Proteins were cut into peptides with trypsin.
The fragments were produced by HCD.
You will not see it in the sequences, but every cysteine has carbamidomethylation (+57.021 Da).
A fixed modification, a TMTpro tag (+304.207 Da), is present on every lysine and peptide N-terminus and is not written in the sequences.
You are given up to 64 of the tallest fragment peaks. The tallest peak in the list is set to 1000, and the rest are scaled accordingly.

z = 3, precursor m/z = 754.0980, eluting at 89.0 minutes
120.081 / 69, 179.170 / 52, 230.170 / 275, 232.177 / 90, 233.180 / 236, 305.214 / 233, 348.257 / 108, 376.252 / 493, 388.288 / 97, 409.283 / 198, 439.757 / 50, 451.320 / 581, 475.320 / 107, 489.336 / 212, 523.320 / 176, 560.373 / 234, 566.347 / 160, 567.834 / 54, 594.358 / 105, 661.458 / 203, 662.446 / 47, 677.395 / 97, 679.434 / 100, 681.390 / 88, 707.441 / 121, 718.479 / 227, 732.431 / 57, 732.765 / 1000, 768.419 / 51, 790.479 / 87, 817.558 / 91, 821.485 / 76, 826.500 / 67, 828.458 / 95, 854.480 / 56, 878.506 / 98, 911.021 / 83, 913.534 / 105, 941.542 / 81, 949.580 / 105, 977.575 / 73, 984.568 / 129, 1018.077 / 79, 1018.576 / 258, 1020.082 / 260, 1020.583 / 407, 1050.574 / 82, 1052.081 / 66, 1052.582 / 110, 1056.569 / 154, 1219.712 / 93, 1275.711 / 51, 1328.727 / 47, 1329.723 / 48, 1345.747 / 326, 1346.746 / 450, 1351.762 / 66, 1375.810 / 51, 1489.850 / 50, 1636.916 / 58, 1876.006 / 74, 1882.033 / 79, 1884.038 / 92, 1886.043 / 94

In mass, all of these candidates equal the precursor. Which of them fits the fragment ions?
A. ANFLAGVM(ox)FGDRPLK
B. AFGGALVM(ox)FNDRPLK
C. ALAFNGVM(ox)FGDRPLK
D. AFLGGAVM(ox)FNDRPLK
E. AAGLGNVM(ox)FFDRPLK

C, namely ALAFNGVM(ox)FGDRPLK. b and y ion matches: 8 for A, 7 for B, 11 for C, 7 for D and 5 for E.

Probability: 99%
Peak assignments:
120.081 imm. F
305.214 whole tag
348.257 a1
376.252 b1
409.283 y4^2
451.320 y1
489.336 b2
560.373 b3
661.458 y3
707.441 b4
732.765 precursor-CH4SO^3
768.419 y11-H2O^2
817.558 y4
821.485 b5
878.506 b6
949.580 a7
977.575 b7
1219.712 y8-CH4SO
1375.810 y10-CH4SO
1489.850 y11-CH4SO
1636.916 y12-CH4SO